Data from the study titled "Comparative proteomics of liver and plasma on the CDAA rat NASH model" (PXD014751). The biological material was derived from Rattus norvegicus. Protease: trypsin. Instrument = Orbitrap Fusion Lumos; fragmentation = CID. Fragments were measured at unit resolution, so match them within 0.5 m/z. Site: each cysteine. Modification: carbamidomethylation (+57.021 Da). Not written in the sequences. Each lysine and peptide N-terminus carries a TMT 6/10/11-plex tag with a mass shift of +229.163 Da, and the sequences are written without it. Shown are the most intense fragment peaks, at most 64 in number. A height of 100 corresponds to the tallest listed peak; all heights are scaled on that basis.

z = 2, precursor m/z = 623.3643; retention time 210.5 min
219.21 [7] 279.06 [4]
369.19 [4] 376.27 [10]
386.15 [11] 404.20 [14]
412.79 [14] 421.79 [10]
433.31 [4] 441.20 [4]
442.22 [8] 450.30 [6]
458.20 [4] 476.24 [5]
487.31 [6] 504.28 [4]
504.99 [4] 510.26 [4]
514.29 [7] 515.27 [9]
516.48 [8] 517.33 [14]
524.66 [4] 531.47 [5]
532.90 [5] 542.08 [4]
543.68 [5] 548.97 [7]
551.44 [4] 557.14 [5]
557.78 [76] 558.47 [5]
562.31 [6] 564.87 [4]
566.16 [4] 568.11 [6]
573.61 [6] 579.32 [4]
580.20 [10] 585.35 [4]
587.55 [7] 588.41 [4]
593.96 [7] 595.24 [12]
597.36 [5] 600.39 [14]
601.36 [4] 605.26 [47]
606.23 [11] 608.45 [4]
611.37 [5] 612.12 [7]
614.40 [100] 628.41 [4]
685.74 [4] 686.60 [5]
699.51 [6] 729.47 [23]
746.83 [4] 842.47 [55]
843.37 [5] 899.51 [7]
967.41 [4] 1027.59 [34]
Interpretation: IDGITIGQSL, near certain
PTMs: only the fixed ones
Molecular formula: C52[13C]4H97N12[15N]O18
Calculated mass: 1244.7179 Da
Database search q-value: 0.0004
From protein: Maleylacetoacetate isomerase (Gstz1, P57113)
Location: 64-73
Organism: Rattus norvegicus
Precursor neutral mass: 1244.714 Da
Residues whose order the peaks leave open: I1-D2, S9-L10
Peak identities:
219.21 [7][y2] 279.06 [4][?]
369.19 [4][?] 376.27 [10][?]
386.15 [11][y4-H2O] 404.20 [14][y4]
412.79 [14][?] 421.79 [10][?]
433.31 [4][?] 441.20 [4][?]
442.22 [8][?] 450.30 [6][?]
458.20 [4][b2] 476.24 [5][?]
487.31 [6][a3] 504.28 [4][?]
504.99 [4][?] 510.26 [4][?]
514.29 [7][?] 515.27 [9][b3]
516.48 [8][?] 517.33 [14][y5]
524.66 [4][?] 531.47 [5][?]
532.90 [5][?] 542.08 [4][?]
543.68 [5][?] 548.97 [7][?]
551.44 [4][?] 557.14 [5][?]
557.78 [76][?] 558.47 [5][?]
562.31 [6][?] 564.87 [4][?]
566.16 [4][?] 568.11 [6][?]
573.61 [6][?] 579.32 [4][?]
580.20 [10][?] 585.35 [4][?]
587.55 [7][?] 588.41 [4][?]
593.96 [7][?] 595.24 [12][?]
597.36 [5][?] 600.39 [14][a4]
601.36 [4][?] 605.26 [47][?]
606.23 [11][?] 608.45 [4][?]
611.37 [5][?] 612.12 [7][?]
614.40 [100][precursor-H2O++] 628.41 [4][b4]
685.74 [4][?] 686.60 [5][?]
699.51 [6][?] 729.47 [23][b5]
746.83 [4][?] 842.47 [55][b6]
843.37 [5][b6 M+1] 899.51 [7][b7]
967.41 [4][?] 1027.59 [34][b8]